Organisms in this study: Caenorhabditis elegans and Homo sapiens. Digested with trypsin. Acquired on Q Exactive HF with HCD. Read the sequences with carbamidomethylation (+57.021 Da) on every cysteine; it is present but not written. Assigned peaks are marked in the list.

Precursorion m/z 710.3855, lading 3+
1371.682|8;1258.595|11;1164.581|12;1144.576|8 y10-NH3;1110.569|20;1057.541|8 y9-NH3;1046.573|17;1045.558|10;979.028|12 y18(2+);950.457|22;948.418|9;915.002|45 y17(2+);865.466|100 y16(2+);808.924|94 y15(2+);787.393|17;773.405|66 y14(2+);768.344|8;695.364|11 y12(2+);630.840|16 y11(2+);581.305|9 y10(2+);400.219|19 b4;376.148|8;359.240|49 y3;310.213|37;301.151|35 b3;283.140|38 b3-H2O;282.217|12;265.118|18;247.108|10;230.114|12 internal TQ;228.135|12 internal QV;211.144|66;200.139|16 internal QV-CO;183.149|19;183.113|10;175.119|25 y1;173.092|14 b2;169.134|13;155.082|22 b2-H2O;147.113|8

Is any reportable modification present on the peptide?
No, none.

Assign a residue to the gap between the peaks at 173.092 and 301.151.
The interval measures 128.059 and matches glutamine (Q), residue mass 128.059.

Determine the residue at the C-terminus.
That is arginine (R).

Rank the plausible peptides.
- ATQVLAGVEVSPREFADAIR (prob. 99%)

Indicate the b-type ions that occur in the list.
b2, b3 and b4.

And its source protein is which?
Peptidase_M16 domain-containing protein (ucr-2.1, G5EDD1, Caenorhabditis elegans), residues 370 to 389.

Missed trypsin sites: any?
1 missed, following R13.